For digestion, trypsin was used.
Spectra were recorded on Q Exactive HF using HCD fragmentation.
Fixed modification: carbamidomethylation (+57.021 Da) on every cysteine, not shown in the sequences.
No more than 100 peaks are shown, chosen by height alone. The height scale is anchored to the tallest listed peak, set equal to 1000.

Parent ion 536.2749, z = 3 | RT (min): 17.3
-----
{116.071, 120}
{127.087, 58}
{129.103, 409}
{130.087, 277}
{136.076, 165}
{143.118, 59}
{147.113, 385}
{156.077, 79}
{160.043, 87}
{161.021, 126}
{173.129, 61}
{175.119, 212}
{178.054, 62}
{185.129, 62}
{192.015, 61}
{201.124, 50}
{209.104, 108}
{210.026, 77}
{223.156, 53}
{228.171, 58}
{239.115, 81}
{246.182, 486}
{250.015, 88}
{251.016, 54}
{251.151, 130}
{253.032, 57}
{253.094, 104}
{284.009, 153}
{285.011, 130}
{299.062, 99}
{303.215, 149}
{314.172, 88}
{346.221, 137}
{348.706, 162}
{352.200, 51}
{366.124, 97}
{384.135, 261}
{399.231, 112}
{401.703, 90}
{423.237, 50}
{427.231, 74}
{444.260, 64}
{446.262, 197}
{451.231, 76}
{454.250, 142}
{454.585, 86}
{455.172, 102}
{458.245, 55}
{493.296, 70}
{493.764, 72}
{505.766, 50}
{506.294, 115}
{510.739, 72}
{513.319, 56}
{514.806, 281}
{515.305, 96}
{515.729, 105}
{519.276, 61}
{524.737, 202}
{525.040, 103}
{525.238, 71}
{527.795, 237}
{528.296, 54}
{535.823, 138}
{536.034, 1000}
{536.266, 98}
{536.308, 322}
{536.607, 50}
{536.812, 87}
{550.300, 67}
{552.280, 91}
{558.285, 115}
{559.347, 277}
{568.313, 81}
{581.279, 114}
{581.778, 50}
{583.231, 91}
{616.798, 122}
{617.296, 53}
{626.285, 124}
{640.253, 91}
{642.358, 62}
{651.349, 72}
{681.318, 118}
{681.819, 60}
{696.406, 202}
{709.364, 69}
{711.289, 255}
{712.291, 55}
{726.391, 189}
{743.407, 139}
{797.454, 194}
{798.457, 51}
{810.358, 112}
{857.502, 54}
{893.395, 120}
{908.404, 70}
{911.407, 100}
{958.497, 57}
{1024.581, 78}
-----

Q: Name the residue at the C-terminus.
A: Lysine (K)

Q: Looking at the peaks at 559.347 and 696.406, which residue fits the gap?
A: The step is 137.059; histidine (H) has residue mass 137.059 and matches it.

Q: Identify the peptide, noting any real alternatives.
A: MDHAQGAVTHLAEVK (very high, 99%)

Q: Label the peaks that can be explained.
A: 147.113 y1 | 246.182 y2 | 446.262 y4 | 559.347 y5 | 696.406 y6 | 348.706 y6++ | 797.454 y7 | 399.231 y7++ | 1024.581 y10 | 454.250 y13+++ | 384.135 b3 | 455.172 b4 | 583.231 b5 | 640.253 b6 | 711.289 b7 | 810.358 b8 | 911.407 b9 | 524.737 b10++ | 581.279 b11++ | 616.798 b12++ | 681.318 b13++ | 129.103 y1-H2O | 130.087 y1-NH3 | 228.171 y2-H2O | 568.313 y11-NH3++ | 366.124 b3-H2O | 893.395 b9-H2O | 515.729 b10-H2O++ | 173.129 internal VT-CO | 185.129 internal LA | 201.124 internal VT | 209.104 internal HA | 223.156 internal HL-CO | 239.115 internal TH | 251.151 internal HL | 253.094 internal DH | 314.172 internal LAE | 352.200 internal THL | 423.237 internal THLA | 451.231 internal HLAE | 454.585 y13+++ isotope | 525.238 b10++ isotope | 581.778 b11++ isotope | 617.296 b12++ isotope | 681.819 b13++ isotope | 712.291 b7 isotope | 798.457 y7 isotope